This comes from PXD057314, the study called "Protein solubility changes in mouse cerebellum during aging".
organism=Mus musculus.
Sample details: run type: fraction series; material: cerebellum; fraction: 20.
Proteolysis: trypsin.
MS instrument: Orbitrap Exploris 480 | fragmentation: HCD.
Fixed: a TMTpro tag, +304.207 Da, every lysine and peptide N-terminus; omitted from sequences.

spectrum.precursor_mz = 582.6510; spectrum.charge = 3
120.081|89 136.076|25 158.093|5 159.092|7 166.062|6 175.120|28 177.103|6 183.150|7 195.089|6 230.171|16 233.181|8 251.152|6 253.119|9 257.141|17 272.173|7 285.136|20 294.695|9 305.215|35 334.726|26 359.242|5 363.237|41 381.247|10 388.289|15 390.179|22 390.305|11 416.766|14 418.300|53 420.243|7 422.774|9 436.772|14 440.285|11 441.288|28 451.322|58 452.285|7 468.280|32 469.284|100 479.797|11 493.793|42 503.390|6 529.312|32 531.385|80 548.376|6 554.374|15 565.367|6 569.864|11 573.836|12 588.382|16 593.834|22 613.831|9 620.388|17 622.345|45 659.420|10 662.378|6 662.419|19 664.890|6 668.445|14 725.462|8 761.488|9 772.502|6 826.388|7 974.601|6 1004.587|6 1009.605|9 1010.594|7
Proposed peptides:
- LLHGFNAEGIHFS: 99%
PTMs: only the fixed ones
Molecular formula: C75[13C]7H121N19[15N]2O21
Theoretical neutral mass: 1744.9221 Da
Precursor error: +5.2 ppm
Intensity explained: 50%
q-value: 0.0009
Protein: Dimethyladenosine transferase (Dimt1, Q9D0D4)
Position in protein: 301-313
Observed mass: 1744.931 Da
Ions assigned:
y2 +FS: 253.119
y3 +H: 390.179
b1 +L: 418.300
b2 +L: 531.385
b3 +H: 668.445
b3++: 334.726
b4 +G: 725.462
b4++: 363.237
b5++ +F: 436.772
b6++ +N: 493.793
b7++ +A: 529.312
b8++ +E: 593.834
b9++ +G: 622.345
b9-NH3++: 613.831
a1: 390.305
a2: 503.390
int(HG): 195.089
int(LH): 251.152
int(HF-CO): 257.141
int(HF): 285.136
Imm-F: 120.081
whole tag: 305.215